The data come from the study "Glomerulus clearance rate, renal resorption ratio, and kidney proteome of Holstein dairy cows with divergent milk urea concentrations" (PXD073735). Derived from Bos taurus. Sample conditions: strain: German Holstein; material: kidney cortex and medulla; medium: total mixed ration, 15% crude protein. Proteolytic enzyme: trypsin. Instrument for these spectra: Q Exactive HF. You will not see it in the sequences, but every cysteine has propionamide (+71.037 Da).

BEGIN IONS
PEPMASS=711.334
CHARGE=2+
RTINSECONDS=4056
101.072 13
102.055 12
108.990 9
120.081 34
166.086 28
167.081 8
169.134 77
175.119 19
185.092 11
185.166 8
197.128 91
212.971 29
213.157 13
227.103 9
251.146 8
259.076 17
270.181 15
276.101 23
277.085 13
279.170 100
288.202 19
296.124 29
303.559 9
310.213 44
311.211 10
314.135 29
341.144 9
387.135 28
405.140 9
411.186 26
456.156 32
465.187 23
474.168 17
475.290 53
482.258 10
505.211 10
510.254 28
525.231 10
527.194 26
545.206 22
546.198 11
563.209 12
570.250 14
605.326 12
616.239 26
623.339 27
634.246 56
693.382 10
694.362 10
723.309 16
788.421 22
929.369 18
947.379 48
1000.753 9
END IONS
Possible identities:
* EM(ox)QSAAPSEPVLF, probability 99%
Calculated monoisotopic mass: 1420.6544 Da
Explained intensity: 77%
Specificity: one end was not made by the enzyme
Peak identities: 279.170: y2+, 197.128: internal-PV, 169.134: internal-PV-CO, 634.246: b6+, 475.290: y4+, 947.379: b9+, 310.213: internal-PVL, 120.081: imm F, 296.124: internal-PSE-H2O, 314.135: internal-PSE, 387.135: b3-H2O+, 166.086: y1+, 510.254: internal-PSEPV, 623.339: internal-PSEPVL, 616.239: b6-H2O+, 411.186: internal-PSEP, 276.101: internal-M(ox)Q, 545.206: b5-H2O+, 788.421: y7+, 929.369: b9-H2O+, 474.168: b4-H2O+, 259.076: b2-H2O+, 570.250: b6-CH4SO+, 277.085: b2+, 101.072: imm Q, 213.157: internal-VL, 102.055: a1+, 563.209: b5+, 185.092: internal-PS, 341.144: b3-CH4SO+, 405.140: b3+, 227.103: internal-EP, 185.166: internal-VL-CO, 167.081: internal-PS-H2O